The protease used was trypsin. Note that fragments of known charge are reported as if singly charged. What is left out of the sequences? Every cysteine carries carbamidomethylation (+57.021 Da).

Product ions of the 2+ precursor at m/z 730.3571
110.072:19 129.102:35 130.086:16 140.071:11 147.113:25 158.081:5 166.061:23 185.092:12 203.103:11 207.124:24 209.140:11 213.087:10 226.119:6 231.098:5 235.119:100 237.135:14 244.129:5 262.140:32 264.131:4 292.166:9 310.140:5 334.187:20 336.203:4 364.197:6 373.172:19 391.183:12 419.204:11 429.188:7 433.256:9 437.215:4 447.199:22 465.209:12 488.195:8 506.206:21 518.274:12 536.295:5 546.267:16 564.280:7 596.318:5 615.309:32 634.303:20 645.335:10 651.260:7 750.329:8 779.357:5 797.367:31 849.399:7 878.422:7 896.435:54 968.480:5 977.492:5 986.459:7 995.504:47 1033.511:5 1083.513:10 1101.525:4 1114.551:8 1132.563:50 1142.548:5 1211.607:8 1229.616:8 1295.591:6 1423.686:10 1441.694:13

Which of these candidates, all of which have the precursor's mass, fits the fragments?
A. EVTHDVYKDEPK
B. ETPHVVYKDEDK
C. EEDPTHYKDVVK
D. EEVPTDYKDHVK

B.

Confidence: confident
Identified fragments: imm(H) = 110.072; y1-H2O = 129.102; y1-NH3 = 130.086; y1 = 147.113; a2 = 203.103; PH-CO internal = 207.124; HV-CO internal = 209.140; b2-H2O = 213.087; b2 = 231.098; PH internal = 235.119; HV internal = 237.135; y2-H2O = 244.129; y2 = 262.140; YK internal = 292.166; b3-H2O = 310.140; PHV internal = 334.187; HVV internal = 336.203; y3-H2O = 373.172; y3 = 391.183; PHVV internal = 433.256; a4 = 437.215; b4-H2O = 447.199; b4 = 465.209; y4-H2O = 488.195; y4 = 506.206; b5-H2O = 546.267; b5 = 564.280; PHVVY internal = 596.318; y10++ = 615.309; y5 = 634.303; b6-H2O = 645.335; y6-H2O = 779.357; y6 = 797.367; y7-H2O = 878.422; y7 = 896.435; y8-H2O = 977.492; y8 = 995.504; y9-H2O = 1114.551; y9 = 1132.563; y10-H2O = 1211.607; y10 = 1229.616; b11-H2O = 1295.591